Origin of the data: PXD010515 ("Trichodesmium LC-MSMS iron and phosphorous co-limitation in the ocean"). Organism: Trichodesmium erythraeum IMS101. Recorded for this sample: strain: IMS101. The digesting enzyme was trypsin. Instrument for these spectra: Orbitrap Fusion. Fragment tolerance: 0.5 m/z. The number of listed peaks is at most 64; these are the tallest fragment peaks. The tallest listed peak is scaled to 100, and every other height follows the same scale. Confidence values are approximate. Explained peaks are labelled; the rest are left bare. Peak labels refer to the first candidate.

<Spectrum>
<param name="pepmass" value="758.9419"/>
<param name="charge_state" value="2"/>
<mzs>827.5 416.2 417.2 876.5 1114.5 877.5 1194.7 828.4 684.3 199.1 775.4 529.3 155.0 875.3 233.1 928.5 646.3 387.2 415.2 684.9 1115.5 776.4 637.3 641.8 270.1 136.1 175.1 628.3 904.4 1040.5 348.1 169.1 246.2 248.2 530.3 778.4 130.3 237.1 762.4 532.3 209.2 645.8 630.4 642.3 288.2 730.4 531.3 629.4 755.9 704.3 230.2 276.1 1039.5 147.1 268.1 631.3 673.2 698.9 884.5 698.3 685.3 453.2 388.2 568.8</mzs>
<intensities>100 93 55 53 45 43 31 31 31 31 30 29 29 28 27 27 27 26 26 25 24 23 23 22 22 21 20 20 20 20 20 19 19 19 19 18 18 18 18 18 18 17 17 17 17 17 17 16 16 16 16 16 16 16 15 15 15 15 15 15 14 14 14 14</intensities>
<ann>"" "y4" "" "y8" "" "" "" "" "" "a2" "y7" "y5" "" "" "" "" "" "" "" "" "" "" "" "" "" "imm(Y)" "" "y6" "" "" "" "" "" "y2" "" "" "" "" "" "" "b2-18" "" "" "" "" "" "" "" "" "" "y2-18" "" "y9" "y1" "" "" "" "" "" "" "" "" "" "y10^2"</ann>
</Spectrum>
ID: LIPGPYTFVLPATK - 99%
PTMs: none; Chemical formula: C75H117N15O18; Intensity explained: 24%; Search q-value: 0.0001; From protein: Translation factor SUA5 (Tery_0651, Q118I4); Position in protein: 92-105; Protein's organism: Trichodesmium erythraeum; Residues whose order the peaks leave open: L1-G4, P11-A12